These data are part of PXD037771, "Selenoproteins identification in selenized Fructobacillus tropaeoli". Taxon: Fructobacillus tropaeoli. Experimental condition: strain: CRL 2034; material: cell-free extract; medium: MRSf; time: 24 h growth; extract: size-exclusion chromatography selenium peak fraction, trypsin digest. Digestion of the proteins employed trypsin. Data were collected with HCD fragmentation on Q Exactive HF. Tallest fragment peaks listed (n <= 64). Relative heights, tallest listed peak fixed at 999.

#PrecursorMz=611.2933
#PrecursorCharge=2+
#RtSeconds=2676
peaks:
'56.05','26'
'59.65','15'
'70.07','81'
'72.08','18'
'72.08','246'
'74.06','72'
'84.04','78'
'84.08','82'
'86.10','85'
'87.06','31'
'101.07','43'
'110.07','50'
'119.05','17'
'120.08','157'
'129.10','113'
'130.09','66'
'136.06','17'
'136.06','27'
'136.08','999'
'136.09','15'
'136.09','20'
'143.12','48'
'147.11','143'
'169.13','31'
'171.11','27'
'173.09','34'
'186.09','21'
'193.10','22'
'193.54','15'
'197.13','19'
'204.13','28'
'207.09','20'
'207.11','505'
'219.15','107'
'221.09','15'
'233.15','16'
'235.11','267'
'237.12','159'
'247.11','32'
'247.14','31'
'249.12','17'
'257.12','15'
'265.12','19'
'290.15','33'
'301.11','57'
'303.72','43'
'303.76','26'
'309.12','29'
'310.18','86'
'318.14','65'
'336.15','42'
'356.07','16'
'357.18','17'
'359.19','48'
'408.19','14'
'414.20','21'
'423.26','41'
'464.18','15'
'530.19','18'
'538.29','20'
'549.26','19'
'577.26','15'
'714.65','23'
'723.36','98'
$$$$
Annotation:
* 147.11 = y1 +K
* 310.18 = y2 +Y
* 423.26 = y3 +L
* 538.29 = y4 +D
* 723.36 = y6 +GQ
* 235.11 = b2 +YA
* 336.15 = b3 +T
* 129.10 = y1-H2O
* 130.09 = y1-NH3
* 318.14 = b3-H2O
* 207.11 = a2
* 173.09 = internal AT
* 186.09 = internal GQ
* 193.10 = internal YG-CO
* 221.09 = internal YG
* 237.12 = internal TY-CO
* 247.11 = internal TY-H2O
* 265.12 = internal TY
* 301.11 = internal GQD
* 357.18 = internal QDL
* 414.20 = internal GQDL
* 464.18 = internal YGQD
* 74.06 = imm(T)
* 84.04 = imm(Q-NH3)
* 84.08 = imm(K-NH3)
* 86.10 = imm(L/I)
* 101.07 = imm(Q)
* 136.08 = imm(Y)
Assignment: YATYGQDLYK
Posterior probability: 0.99
Mods: none | Elemental formula: C57H80N12O18 | Error: +0.6 ppm | Share of listed intensity explained: 70% | Protein: Proline--tRNA ligase (proS, A0ABM9MRV8) | Organism: Fructobacillus tropaeoli | Order not shown by the fragments: Y1-A2, G5-Q6